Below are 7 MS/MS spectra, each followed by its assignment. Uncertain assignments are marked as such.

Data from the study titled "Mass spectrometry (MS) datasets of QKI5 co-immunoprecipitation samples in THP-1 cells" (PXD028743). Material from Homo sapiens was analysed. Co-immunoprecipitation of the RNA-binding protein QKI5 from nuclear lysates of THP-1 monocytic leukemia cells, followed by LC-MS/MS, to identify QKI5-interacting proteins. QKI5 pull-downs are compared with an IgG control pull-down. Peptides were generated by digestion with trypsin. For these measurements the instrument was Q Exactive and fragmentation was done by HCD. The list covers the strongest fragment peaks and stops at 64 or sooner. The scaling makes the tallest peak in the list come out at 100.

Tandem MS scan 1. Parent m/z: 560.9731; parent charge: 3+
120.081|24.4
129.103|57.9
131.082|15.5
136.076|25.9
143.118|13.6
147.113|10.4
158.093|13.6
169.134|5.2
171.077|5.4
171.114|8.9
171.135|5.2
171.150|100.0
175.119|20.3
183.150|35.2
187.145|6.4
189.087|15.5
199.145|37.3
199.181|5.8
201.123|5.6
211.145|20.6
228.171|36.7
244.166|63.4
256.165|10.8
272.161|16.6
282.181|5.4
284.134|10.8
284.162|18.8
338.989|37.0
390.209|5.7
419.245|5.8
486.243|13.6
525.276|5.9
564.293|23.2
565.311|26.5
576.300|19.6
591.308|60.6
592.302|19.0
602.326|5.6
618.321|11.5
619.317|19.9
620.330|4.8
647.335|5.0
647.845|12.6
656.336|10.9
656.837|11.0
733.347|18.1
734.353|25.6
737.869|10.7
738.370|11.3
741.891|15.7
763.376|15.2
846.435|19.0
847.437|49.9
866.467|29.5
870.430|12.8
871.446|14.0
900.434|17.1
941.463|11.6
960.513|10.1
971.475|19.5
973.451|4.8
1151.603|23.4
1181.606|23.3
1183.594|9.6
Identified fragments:
y1	175.119
y6	870.430
y7	971.475
y7++	486.243
y9	1181.606
y9++	591.308
y10++	647.845
y12++	741.891
b2	199.145
y1-NH3	158.093
a2	171.150
Suggested sequence: VVSTLPITHQDW[+15.9949]LR
Confidence in the match: 30%
Alternatives: VVSTLPITH[+15.9949]QDWLR - 10%
The peaks do not settle the modification site.

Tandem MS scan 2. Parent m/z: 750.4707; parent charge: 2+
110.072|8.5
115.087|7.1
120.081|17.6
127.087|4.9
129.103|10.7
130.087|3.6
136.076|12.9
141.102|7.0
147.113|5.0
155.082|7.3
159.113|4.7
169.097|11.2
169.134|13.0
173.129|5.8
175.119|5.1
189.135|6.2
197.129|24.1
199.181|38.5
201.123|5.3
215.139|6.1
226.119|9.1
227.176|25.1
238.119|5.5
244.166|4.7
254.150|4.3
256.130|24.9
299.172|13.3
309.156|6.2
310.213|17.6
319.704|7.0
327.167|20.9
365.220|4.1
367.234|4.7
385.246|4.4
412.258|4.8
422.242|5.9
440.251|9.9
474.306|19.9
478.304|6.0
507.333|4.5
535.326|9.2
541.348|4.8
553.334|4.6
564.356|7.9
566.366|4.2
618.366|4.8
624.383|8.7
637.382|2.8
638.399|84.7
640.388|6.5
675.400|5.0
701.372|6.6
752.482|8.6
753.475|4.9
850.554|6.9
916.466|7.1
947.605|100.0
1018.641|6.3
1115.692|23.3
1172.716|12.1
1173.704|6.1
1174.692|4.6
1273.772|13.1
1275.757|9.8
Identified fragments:
y1	189.135
y5	541.348
y6	638.399
y8	850.554
y9	947.605
y9++	474.306
y10	1018.641
y11	1115.692
y12	1172.716
y13	1273.772
y13++	637.382
b2	227.176
b4	385.246
b6	553.334
b3-H2O	310.213
b4-H2O	367.234
b6-H2O	535.326
a2	199.181
int GP-CO	127.087
int PA-CO	141.102
int GP	155.082
int PA	169.097
int PV-CO	169.134
int PV	197.129
int IT	215.139
int GPA	226.119
int TGP-H2O	238.119
int TGP	256.130
int TGPA	327.167
int PAPV	365.220
int PAPVL	478.304
Suggested sequence: IITGPAPVLPPAALR[+14.0157]
Confidence in the match: 85%
Alternatives: none
Mods: methylation on R15
Molecular formula: C71H122N18O17
Intensity explained: 70%
Order not fixed by the main ion series: V8-L9, P11-L14

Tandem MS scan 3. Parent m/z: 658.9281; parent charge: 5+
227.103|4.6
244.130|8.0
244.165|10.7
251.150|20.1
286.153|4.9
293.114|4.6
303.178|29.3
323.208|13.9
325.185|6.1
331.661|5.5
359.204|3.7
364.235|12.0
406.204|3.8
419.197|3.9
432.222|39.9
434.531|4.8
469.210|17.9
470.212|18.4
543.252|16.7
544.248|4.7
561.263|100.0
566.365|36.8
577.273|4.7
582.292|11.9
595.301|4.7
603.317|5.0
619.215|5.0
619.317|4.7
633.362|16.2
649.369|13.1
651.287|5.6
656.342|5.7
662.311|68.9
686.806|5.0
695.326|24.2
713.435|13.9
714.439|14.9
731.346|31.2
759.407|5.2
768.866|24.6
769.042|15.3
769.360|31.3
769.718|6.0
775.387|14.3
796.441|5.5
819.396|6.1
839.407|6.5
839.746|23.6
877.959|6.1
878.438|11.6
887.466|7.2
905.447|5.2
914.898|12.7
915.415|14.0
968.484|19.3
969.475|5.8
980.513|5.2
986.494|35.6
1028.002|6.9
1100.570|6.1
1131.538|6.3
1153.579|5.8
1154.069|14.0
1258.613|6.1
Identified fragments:
y2	303.178
y3	432.222
y4	561.263
y5	662.311
y5++	331.661
y6	775.387
y8	986.494
y13++	796.441
y14++	877.959
y22+++	905.447
b5	577.273
b7	819.396
b12++	695.326
b13++	768.866
b15++	914.898
b17++	1028.002
b18+++	731.346
b19+++	769.042
b21++	1258.613
b21+++	839.407
y2-NH3	286.153
y4-H2O	543.252
y8-H2O	968.484
y8-NH3	969.475
b11-NH3++	651.287
b12-NH3++	686.806
int N[+0.9840]K	244.130
int LH	251.150
int YE	293.114
int LPN	325.185
int ILH	364.235
Suggested sequence: ADN[+0.9840]KFNKEQQNAFYEILHLPNLTEEQR
Confidence in the match: 55%
Alternatives: ADNKFN[+0.9840]KEQQNAFYEILHLPNLTEEQR - 25%; ADNKFNKEQQN[+0.9840]AFYEILHLPNLTEEQR - 5%
The peaks do not settle the modification site.

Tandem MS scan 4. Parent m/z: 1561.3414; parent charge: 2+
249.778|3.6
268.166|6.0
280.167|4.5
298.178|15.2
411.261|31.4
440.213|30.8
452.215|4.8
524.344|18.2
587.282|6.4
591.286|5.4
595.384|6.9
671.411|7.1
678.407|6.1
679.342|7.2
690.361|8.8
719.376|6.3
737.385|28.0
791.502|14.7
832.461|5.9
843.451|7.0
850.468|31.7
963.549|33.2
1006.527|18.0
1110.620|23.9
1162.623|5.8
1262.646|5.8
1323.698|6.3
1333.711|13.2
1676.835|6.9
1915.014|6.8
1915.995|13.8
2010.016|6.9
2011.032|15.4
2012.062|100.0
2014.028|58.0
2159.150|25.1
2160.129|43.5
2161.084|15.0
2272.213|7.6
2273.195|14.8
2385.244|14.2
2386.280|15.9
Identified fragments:
y5	591.286
y6	690.361
y13	1333.711
y19	1915.014
y20	2012.062
y20++	1006.527
y21	2159.150
y22	2272.213
y23	2385.244
b4	440.213
b7	737.385
b8	850.468
b9	963.549
b10	1110.620
b7-H2O	719.376
b8-H2O	832.461
int PVA	268.166
int PTV-H2O	280.167
int PTV	298.178
int PTVL	411.261
int PPAAD	452.215
int PTVLI	524.344
int PTVLIF	671.411
Suggested sequence: [+57.0215]-DPVAPTVLIFPPAADQVATGTVTIVC[+57.0215]VANK
Confidence in the match: 20%
Alternatives: D[+57.0215]PVAPTVLIFPPAADQVATGTVTIVC[+57.0215]VANK - 15%
The peaks do not settle the modification site.

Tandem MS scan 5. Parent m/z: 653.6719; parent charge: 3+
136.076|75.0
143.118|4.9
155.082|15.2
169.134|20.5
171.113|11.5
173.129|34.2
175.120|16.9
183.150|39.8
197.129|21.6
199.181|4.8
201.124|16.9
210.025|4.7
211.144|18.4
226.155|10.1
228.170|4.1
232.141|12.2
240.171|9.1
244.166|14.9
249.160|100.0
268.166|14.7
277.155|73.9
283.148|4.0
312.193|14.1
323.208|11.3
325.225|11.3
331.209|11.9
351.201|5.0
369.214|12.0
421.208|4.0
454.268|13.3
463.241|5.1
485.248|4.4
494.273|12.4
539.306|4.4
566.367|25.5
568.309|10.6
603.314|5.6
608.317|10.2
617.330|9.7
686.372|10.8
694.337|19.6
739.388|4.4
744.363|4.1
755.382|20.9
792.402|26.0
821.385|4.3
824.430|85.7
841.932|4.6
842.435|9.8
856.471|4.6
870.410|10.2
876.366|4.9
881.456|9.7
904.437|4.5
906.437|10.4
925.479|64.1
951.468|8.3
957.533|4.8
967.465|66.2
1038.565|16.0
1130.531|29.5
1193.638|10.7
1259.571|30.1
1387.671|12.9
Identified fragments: no ion series assigned
Suggested sequence: no confident match

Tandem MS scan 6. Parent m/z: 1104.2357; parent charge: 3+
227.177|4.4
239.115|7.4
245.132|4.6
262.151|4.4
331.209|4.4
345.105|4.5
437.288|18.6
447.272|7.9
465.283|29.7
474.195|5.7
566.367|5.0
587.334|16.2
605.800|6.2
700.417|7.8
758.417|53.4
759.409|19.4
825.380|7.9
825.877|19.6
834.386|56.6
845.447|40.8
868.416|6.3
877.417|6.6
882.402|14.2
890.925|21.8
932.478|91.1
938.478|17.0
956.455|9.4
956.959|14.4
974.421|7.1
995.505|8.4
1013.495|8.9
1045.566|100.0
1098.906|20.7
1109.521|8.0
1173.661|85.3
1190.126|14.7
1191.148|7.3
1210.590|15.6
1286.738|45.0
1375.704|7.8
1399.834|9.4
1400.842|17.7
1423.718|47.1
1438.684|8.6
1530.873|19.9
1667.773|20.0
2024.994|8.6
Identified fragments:
y2	262.151
y7	758.417
y8	845.447
y9	932.478
y10	1045.566
y11	1173.661
y11++	587.334
y12	1286.738
y13	1399.834
y13++	700.417
y14	1530.873
y26++	1423.718
b2	227.177
b4	465.283
b8	938.478
b9	995.505
b10	1109.521
b11	1210.590
b11++	605.800
b13	1438.684
b15	1667.773
b15++	834.386
b16++	890.925
b17++	956.455
b18	2024.994
b21++	1190.126
b4-H2O	447.272
b15-H2O++	825.380
b15-NH3++	825.877
b16-NH3++	882.402
a4	437.288
int TH	239.115
int IM	245.132
int DND	345.105
b17++ M+1	956.959
Suggested sequence: IITHPNFN[+0.9840]GNTLDNDIMLIKLSSPATLNSR
Confidence in the match: 85%
Alternatives: IITHPN[+0.9840]FNGNTLDNDIMLIKLSSPATLNSR - 10%
The peaks do not settle the modification site.
Mods: deamidation on N8
Molecular formula: C144H236N40O47S
Intensity explained: 88%
Order not fixed by the main ion series: T3-H4, P5-N8, L12-D13, N14-D15, P24-N28, S29-R30

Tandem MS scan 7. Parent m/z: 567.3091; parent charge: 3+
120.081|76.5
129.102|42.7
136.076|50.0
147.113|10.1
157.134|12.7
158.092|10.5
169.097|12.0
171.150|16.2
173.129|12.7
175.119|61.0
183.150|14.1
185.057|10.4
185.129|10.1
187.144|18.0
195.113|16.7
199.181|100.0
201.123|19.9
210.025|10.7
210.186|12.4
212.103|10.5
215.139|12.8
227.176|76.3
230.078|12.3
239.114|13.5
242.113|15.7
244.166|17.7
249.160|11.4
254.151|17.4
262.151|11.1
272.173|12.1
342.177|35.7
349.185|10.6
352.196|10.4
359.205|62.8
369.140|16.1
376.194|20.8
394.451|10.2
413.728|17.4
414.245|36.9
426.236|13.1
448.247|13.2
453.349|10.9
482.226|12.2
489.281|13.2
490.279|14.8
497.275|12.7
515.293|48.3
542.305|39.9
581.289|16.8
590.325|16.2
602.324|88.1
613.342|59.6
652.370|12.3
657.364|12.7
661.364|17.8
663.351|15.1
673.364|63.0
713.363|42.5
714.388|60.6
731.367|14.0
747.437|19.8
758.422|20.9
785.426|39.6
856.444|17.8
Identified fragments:
y1	175.119
y2	272.173
y4	414.245
y5	542.305
y6	613.342
y7	714.388
y8	785.426
y12++	602.324
b2	242.113
b4	426.236
b5	497.275
b7	731.367
y1-NH3	158.092
y7-NH3++	349.185
b7-H2O	713.363
int AQAA	342.177
immonium F	120.081
Suggested sequence: [+57.0215]-SPALAFSLAATAQAAPR
Confidence in the match: 50%
Alternatives: none